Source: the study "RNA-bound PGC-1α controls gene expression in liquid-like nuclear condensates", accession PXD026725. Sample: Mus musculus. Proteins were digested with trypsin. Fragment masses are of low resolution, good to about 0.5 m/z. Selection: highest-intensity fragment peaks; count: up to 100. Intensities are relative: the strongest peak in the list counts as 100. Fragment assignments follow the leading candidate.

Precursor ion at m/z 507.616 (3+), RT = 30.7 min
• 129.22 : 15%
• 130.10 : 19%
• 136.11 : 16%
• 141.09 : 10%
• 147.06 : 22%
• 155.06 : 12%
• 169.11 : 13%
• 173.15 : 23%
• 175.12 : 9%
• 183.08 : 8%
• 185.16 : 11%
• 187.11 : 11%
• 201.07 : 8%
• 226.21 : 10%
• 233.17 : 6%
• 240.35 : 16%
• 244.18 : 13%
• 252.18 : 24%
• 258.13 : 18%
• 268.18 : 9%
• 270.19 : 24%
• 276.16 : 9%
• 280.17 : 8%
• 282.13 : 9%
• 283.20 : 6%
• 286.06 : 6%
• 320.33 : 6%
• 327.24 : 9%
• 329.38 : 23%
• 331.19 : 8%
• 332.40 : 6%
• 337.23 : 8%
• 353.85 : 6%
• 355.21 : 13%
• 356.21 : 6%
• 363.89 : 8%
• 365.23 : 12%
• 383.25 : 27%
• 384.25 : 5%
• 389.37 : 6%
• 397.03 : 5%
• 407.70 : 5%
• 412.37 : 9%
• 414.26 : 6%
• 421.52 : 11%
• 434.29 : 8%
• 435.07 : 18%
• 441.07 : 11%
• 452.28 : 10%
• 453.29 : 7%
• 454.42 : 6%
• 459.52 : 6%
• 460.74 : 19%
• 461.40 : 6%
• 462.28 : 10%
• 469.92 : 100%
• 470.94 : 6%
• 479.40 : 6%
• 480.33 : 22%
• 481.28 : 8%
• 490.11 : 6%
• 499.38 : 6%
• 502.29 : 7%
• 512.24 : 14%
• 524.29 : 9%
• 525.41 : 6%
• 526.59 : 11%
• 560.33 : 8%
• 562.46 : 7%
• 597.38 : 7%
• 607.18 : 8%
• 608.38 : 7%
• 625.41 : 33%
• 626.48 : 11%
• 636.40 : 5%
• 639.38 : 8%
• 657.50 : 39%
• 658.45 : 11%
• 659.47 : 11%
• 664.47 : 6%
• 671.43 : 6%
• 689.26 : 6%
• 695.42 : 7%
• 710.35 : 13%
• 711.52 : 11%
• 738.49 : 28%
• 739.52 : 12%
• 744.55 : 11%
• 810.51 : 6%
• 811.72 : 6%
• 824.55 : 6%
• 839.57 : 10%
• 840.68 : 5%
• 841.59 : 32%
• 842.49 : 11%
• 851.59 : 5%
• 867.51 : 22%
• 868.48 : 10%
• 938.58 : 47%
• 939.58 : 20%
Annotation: 147.06 y1, 244.18 y2, 331.19 y3, 459.52 y4, 560.33 y5, 657.50 y6, 329.38 y6²⁺, 744.55 y7, 841.59 y8, 421.52 y8²⁺, 938.58 y9, 469.92 y9²⁺, 526.59 y10²⁺, 201.07 b2, 389.37 b8²⁺, 130.10 y1-NH3, 226.21 y2-H2O, 183.08 b2-H2O, 280.17 b3-H2O, 452.28 b5-H2O, 173.15 a2, 270.19 a3, 639.38 b13²⁺ or y6-H2O, 658.45 y6 isotope, 842.49 y8 isotope, 939.58 y9 isotope
Sequences that fit:
  EAPATLPPSPTKSPK | very high
Mods: none
Formula: C68H113N17O22
Monoisotopic mass: 1519.8246 Da
Intensity explained: 40%
Bond coverage: 11 of 14
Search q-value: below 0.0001
From protein: Nascent polypeptide-associated complex subunit alpha, muscle-specific form (Naca, P70670)
Protein positions: 1571-1585
Residues the ladder does not order: E1-A2, P3-T5